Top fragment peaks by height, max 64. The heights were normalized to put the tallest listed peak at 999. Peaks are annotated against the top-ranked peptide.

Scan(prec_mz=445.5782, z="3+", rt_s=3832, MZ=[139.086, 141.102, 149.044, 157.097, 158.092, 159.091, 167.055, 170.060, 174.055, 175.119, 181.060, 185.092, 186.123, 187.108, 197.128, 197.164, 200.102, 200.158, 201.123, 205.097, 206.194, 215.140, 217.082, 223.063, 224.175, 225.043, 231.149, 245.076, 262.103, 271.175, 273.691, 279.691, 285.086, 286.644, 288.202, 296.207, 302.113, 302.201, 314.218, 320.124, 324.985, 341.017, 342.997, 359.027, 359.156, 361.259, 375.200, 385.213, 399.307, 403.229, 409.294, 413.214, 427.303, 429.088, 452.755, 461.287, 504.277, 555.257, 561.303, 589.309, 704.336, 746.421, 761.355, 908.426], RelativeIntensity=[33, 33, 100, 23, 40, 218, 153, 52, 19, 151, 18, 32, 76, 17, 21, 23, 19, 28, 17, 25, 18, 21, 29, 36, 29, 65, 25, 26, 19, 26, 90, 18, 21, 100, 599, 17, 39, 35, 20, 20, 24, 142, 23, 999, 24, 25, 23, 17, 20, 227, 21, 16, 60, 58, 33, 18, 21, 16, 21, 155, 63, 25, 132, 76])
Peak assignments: 288.202 y2 | 403.229 y3 | 159.091 immonium W | 589.309 y4 | 175.119 y1 | 761.355 y6 | 286.644 y4-NH3²⁺ | 186.123 b2 | 908.426 y7 | 704.336 y5 | 427.303 b4 | 158.092 y1-NH3 | 302.113 int DW | 271.175 y2-NH3 | 746.421 b7 | 205.097 int FG | 409.294 b4-H2O | 320.124 int FGD | 314.218 b3 | 399.307 a4 | 296.207 b3-H2O
First choice: GKKIFGDWDLR (prob. 99%)
Molecular formula: C62H95N17O16
Mass error: -1.1 ppm
Matched intensity: 46%
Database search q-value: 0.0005

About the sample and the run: Species listed for the study: Homo sapiens and Doryteuthis pealeii. Multi-protease digestion for abundance proteomics, phosphopeptide enrichment, and solvent-shift protein stability assays; LC-MS/MS on an Orbitrap Exploris 480. Proteolysis: trypsin. Run on Orbitrap Exploris 480, fragmented with HCD.